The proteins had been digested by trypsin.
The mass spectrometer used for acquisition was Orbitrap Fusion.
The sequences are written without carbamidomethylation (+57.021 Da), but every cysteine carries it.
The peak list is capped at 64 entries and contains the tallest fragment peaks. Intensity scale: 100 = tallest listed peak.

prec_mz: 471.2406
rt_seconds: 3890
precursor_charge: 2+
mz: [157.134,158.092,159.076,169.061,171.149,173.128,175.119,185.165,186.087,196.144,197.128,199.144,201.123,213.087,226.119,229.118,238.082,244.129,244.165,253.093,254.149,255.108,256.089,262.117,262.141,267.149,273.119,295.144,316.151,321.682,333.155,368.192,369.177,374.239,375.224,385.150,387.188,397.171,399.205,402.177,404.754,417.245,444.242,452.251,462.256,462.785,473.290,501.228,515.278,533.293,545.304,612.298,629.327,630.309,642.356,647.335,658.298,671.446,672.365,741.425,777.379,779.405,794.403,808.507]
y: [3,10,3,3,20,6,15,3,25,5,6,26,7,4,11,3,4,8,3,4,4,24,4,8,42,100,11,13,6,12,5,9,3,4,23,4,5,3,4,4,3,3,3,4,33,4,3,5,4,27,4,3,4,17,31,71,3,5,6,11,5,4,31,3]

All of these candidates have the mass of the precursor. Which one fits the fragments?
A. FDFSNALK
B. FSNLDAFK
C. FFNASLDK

Option C. In terms of matched b and y ions, the counts are 1 for A, 1 for B and 8 for C.

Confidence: 0.99
Fragment annotation: 158.09 internal NA-CO, 159.08 internal AS, 173.13 internal SL-CO, 186.09 internal NA, 201.12 internal SL, 229.12 internal LD, 244.13 y2-H2O, 255.11 internal NAS-H2O, 262.12 internal FN, 262.14 y2, 267.15 y5++, 273.12 internal NAS, 295.14 b2, 316.15 internal SLD, 333.16 internal FNA, 375.22 y3, 387.19 internal ASLD, 444.24 y4-H2O, 462.26 y4, 515.28 y5-H2O, 533.29 y5, 629.33 y6-H2O, 630.31 y6-NH3, 647.34 y6, 777.38 y7-NH3, 794.40 y7